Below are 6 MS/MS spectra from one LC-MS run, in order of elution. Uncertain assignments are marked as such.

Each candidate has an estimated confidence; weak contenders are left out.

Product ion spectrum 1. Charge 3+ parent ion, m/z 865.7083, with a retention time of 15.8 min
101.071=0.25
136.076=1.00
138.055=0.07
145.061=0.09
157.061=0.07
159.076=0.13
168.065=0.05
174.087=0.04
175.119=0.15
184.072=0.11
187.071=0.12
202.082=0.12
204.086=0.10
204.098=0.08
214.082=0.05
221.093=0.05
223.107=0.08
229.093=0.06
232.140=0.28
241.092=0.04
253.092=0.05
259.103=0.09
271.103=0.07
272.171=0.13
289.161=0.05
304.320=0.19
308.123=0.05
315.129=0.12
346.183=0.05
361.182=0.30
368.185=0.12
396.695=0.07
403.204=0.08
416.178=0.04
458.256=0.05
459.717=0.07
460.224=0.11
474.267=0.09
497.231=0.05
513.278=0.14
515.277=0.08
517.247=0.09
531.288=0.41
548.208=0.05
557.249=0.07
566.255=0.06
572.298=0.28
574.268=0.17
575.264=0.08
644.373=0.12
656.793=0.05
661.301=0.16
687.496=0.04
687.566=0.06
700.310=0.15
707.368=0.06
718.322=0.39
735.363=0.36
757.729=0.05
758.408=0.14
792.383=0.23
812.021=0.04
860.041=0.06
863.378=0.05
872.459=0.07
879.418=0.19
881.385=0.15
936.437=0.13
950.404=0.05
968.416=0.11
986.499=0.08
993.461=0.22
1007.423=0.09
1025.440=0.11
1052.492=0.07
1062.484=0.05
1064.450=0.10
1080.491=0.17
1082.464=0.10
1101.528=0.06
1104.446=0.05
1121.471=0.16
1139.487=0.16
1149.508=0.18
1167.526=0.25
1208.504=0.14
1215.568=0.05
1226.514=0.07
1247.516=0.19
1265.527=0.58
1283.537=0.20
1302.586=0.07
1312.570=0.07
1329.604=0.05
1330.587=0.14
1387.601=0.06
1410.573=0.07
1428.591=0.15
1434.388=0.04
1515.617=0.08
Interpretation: (+229.16)-GGGGGGYGSGGSSYGS(-18.01)GGGSYGSGGGGGGGR
Certainty: possible, 50%
Runners-up: (+229.16)-GGGGGGYGSGGSSYGSGGGS(-18.01)YGSGGGGGGGR, unlikely, 25%; anything else, unlikely, 25%
Too few site-determining ions to place the modification firmly.
Assignments, assuming the first:
136.076,imm. Y
145.061,internal GS
175.119,y(1)
184.072,internal GS(-18.01)G
202.082,internal GSG
221.093,internal GY
229.093,internal GGGG
232.140,y(2)
241.092,internal GS(-18.01)GG
259.103,internal GSGG
289.161,y(3)
308.123,internal YGS
346.183,y(4)
403.204,y(5)
458.256,b(4)
460.224,y(6)
515.277,b(5)
517.247,y(7)
572.298,b(6)
574.268,y(8)
661.301,y(9)
700.310,y(10)-18
707.368,a(7)
718.322,y(10)
735.363,b(7)
792.383,b(8)
863.378,y(11)-18
879.418,b(9)
881.385,y(11)
936.437,b(10)
950.404,y(12)-18
968.416,y(12)
993.461,b(11)
1007.423,y(13)-18
1025.440,y(13)
1052.492,a(12)
1062.484,b(12)-18
1064.450,y(14)-18
1080.491,b(12)
1082.464,y(14)
1121.471,y(15)-18
1139.487,y(15)
1149.508,b(13)-18
1167.526,b(13)
1208.504,y(16)
1247.516,y(17)-18
1265.527,y(17)
1302.586,a(14)
1312.570,b(14)-18
1330.587,b(14)
1387.601,b(15)
1410.573,y(18)-18
1428.591,y(18)
1515.617,y(19)

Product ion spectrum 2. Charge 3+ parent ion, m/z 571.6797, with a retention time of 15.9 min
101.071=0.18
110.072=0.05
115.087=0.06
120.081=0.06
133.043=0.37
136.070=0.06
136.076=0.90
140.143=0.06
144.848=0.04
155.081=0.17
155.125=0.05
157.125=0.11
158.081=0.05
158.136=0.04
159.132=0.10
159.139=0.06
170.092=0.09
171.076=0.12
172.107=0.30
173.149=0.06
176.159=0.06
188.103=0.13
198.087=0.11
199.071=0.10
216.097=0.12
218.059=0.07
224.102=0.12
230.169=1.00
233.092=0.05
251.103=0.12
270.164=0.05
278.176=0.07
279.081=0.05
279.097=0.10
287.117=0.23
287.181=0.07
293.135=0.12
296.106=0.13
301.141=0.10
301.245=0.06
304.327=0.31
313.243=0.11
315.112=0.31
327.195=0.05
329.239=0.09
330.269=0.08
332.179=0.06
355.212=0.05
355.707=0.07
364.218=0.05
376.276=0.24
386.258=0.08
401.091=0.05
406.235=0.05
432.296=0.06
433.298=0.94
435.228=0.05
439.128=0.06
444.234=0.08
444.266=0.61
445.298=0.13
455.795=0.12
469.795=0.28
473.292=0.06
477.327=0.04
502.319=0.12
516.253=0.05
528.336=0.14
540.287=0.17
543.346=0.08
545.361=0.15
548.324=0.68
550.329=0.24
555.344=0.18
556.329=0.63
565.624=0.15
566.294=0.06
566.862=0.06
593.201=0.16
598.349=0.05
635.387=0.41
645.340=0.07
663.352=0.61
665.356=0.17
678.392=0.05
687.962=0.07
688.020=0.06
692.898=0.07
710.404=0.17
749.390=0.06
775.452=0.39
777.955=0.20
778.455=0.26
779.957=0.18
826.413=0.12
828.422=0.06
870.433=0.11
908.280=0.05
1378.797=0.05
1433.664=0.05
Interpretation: (+229.16)-VDHK(+229.16)PSNTK(+229.16)
Certainty: confident, 99%
Residues whose order the peaks leave open: S6-N7
Assignments:
110.072,imm. H
230.169,cleaved tag
287.181,y(3)-18^2
301.245,a(1)
329.239,b(1)
376.276,y(1)
444.266,b(2)
469.795,b(4)^2
477.327,y(2)
566.862,y(6)^2
635.387,y(7)^2
678.392,y(4)
692.898,y(8)^2
775.452,y(5)

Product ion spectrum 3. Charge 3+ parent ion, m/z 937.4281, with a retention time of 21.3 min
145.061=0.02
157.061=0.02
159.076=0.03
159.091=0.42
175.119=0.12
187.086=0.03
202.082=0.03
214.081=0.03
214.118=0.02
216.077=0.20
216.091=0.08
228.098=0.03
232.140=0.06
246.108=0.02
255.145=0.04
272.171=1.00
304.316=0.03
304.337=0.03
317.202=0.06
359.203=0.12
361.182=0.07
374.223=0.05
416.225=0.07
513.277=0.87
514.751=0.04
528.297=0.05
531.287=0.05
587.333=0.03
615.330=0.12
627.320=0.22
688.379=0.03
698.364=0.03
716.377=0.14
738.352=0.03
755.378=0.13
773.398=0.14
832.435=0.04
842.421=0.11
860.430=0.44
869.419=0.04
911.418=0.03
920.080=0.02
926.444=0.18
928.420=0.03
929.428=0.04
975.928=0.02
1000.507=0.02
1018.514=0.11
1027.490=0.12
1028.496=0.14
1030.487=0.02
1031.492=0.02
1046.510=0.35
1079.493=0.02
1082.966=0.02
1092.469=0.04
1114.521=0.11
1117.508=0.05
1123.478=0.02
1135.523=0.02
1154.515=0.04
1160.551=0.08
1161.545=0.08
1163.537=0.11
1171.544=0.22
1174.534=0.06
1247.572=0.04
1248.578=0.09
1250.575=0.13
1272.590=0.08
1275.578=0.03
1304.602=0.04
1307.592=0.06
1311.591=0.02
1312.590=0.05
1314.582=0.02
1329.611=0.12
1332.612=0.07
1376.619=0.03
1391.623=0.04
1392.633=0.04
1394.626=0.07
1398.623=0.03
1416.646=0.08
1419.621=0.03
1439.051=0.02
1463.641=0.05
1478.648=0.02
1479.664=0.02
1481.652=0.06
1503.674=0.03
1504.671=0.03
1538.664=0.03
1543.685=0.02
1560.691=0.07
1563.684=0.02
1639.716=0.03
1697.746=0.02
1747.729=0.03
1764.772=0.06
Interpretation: none found

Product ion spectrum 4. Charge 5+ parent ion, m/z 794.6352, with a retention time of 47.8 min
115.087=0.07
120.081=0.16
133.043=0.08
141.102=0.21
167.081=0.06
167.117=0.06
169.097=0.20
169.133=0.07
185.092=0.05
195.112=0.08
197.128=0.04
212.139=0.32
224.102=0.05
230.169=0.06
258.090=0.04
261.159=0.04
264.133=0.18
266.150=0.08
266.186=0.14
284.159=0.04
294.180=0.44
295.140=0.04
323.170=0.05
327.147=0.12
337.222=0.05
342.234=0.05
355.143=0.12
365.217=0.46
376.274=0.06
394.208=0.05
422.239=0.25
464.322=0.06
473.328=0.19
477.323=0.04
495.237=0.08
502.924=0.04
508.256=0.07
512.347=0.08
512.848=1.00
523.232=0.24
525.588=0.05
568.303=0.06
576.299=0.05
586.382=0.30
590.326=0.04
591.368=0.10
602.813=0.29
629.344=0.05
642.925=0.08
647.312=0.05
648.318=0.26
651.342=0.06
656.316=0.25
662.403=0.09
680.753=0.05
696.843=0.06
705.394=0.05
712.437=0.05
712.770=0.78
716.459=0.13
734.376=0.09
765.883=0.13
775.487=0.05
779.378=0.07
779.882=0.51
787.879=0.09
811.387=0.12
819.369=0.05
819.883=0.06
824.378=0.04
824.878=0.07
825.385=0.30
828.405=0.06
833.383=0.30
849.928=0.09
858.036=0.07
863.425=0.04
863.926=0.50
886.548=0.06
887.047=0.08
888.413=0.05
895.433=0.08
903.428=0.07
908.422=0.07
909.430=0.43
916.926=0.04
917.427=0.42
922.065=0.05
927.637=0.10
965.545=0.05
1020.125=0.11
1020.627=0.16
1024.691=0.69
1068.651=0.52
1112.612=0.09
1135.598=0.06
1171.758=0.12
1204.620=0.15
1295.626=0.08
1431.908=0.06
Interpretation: (+229.16)-K(+229.16)C(+57.02)C(+57.02)VEC(+57.02)PP(+15.99)C(+57.02)PAPPVAGPSVFLFPPK(+229.16)PK(+229.16)
Certainty: unlikely, 35%
Runners-up: (+229.16)-K(+229.16)C(+57.02)C(+57.02)VEC(+57.02)PPC(+57.02)P(+15.99)APPVAGPSVFLFPPK(+229.16)PK(+229.16), unlikely, 35%; anything else, unlikely, 30%
Too few site-determining ions to place the modification firmly.
Assignments, assuming the first:
120.081,imm. F
133.043,imm. C(cam)
141.102,internal PA-28
167.081,internal PS-18
167.117,internal PP-28
169.097,internal PA
169.133,internal PV-28
185.092,internal PS
195.112,internal PP
197.128,internal PV
230.169,cleaved tag
258.090,internal C(+57.02)P
261.159,internal FL
266.150,internal PAP
284.159,internal PSV
294.180,internal PPV
342.234,y(5)^3
365.217,internal APPV
376.274,y(1)
422.239,internal PPVAG
464.322,y(4)^2
473.328,y(2)
512.848,y(5)^2
568.303,b(5)^2
586.382,y(6)^2
591.368,y(12)^3
642.925,y(7)^2
648.318,b(6)^2
696.843,b(7)^2
712.770,y(16)^3
716.459,y(8)^2
824.378,b(9)-18^2
824.878,b(9)-18^2 13C
833.383,b(9)^2
858.036,y(11)^2
886.548,y(12)^2
887.047,y(12)^2 13C
908.422,b(11)-18^2
917.427,b(11)^2
922.065,y(13)^2
927.637,y(4)
1020.125,y(15)^2
1020.627,y(15)^2 13C
1024.691,y(5)
1068.651,y(16)^2
1135.598,b(5)
1171.758,y(6)
1295.626,b(6)
1431.908,y(8)

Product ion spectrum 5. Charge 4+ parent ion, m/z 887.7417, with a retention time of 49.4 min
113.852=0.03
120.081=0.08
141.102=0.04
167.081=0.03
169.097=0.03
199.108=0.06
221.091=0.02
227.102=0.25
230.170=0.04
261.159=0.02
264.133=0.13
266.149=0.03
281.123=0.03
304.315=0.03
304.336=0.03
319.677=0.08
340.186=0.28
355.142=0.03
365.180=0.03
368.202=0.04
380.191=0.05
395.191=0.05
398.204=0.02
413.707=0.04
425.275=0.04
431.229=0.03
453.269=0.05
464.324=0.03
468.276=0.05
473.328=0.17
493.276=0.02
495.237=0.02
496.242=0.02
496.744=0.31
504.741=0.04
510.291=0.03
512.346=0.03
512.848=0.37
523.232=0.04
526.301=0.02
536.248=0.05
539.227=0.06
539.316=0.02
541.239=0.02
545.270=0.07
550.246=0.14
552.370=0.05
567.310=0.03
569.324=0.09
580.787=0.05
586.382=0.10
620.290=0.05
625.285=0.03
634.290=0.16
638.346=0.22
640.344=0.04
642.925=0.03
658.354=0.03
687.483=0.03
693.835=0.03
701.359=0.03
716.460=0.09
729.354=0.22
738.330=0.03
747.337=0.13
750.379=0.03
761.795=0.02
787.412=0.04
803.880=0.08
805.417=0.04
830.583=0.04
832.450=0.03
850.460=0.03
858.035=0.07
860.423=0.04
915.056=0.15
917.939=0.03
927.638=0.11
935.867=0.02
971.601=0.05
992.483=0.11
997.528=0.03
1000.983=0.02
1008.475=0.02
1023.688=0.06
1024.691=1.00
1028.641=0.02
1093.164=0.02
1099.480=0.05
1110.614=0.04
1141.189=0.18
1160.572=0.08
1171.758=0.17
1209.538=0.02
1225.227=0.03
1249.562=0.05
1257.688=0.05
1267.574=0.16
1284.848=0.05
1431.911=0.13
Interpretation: (+229.16)-THTC(+57.02)PP(+15.99)C(+57.02)PAPELLGGPSVFLFPPK(+229.16)PK(+229.16)
Certainty: likely, 80%
Runners-up: (+229.16)-THTC(+57.02)P(+15.99)PC(+57.02)PAPELLGGPSVFLFPPK(+229.16)PK(+229.16), unlikely, 10%
Too few site-determining ions to place the modification firmly.
Assignments, assuming the first:
120.081,imm. F
141.102,internal PA-28
169.097,internal PA
199.108,internal PE-28
227.102,internal PE
230.170,cleaved tag
261.159,internal FL
266.149,internal PAP
340.186,internal PEL
365.180,b(4)^2
395.191,internal PAPE
413.707,b(5)^2
431.229,internal PSVF
453.269,internal PELL
464.324,y(4)^2
468.276,b(2)
473.328,y(2)
510.291,internal PELLG
512.848,y(5)^2
539.227,internal PP(+15.99)C(+57.02)PA
541.239,b(7)-18^2
550.246,b(7)^2
552.370,internal PPK(+229.16)
567.310,internal PELLGG
569.324,b(3)
586.382,y(6)^2
625.285,b(9)-18^2
634.290,b(9)^2
642.925,y(7)^2
701.359,a(4)
716.460,y(8)^2
729.354,b(4)
738.330,b(11)-18^2
747.337,b(11)^2
803.880,b(12)^2
830.583,y(3)
858.035,y(11)^2
860.423,b(13)^2
915.056,y(13)^2
927.638,y(4)
971.601,y(14)^2
1024.691,y(5)
1099.480,b(7)
1141.189,y(17)^2
1171.758,y(6)
1225.227,y(19)^2
1249.562,b(9)-18
1267.574,b(9)
1284.848,y(7)
1431.911,y(8)

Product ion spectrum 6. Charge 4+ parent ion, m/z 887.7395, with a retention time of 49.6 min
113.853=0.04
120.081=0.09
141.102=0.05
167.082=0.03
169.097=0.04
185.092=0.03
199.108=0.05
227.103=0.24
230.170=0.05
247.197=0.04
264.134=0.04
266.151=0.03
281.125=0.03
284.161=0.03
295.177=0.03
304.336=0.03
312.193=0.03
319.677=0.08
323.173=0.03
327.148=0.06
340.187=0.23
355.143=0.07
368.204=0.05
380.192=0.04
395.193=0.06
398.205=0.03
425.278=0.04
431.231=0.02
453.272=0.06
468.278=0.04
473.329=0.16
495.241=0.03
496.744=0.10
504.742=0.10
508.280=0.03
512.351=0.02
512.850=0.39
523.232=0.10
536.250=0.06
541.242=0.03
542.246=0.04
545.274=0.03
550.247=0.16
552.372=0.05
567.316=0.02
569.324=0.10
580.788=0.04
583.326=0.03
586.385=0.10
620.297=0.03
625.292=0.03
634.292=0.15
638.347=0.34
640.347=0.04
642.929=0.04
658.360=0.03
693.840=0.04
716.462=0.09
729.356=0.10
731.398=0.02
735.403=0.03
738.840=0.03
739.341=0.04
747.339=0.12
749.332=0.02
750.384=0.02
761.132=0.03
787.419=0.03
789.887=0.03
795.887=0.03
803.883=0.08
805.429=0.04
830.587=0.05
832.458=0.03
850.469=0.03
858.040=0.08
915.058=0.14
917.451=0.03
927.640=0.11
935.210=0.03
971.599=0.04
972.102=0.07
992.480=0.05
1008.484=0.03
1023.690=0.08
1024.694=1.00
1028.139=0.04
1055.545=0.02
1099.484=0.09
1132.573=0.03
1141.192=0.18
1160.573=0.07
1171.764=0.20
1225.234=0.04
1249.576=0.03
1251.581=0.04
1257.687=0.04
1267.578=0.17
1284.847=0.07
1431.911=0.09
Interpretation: (+229.16)-THTC(+57.02)P(+15.99)PC(+57.02)PAPELLGGPSVFLFPPK(+229.16)PK(+229.16)
Certainty: unlikely, 35%
Runners-up: (+229.16)-THTC(+57.02)PP(+15.99)C(+57.02)PAPELLGGPSVFLFPPK(+229.16)PK(+229.16), unlikely, 35%; anything else, unlikely, 30%
Too few site-determining ions to place the modification firmly.
Assignments, assuming the first:
120.081,imm. F
141.102,internal PA-28
167.082,internal PS-18
169.097,internal PA
185.092,internal PS
199.108,internal PE-28
227.103,internal PE
230.170,cleaved tag
266.151,internal PAP
284.161,internal PSV
340.187,internal PEL
355.143,internal PC(+57.02)P
395.193,internal PAPE
431.231,internal PSVF
453.272,internal PELL
468.278,b(2)
473.329,y(2)
508.280,internal PAPEL
512.850,y(5)^2
523.232,internal PC(+57.02)PAP
541.242,b(7)-18^2
550.247,b(7)^2
552.372,internal PPK(+229.16)
567.316,internal PELLGG
569.324,b(3)
586.385,y(6)^2
625.292,b(9)-18^2
634.292,b(9)^2
642.929,y(7)^2
716.462,y(8)^2
729.356,b(4)
747.339,b(11)^2
761.132,y(17)^3
803.883,b(12)^2
830.587,y(3)
858.040,y(11)^2
915.058,y(13)^2
917.451,b(15)^2
927.640,y(4)
971.599,y(14)^2
972.102,y(14)^2 13C
1024.694,y(5)
1028.139,y(15)^2
1099.484,b(7)
1141.192,y(17)^2
1171.764,y(6)
1225.234,y(19)^2
1249.576,b(9)-18
1267.578,b(9)
1284.847,y(7)
1431.911,y(8)

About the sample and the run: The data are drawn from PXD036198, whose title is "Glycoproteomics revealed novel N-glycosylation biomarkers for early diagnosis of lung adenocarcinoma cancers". Sample species: Homo sapiens. The study asked whether plasma protein N-glycosylation sites can serve as biomarkers for early diagnosis of lung adenocarcinoma. Plasma from stage I lung adenocarcinoma patients and healthy controls was TMT-labelled, enriched for N-glycopeptides and analysed by LC-MS/MS. Only a few fraction runs of one multiplexed set are deposited here. Conditions of this sample: material: blood plasma; extract: HILIC-enriched N-glycopeptides, deglycosylated with PNGase F; mixed groups: stage I lung adenocarcinoma and healthy controls. Proteolysis was carried out with trypsin. For these measurements the instrument was Q Exactive HF and fragmentation was done by HCD.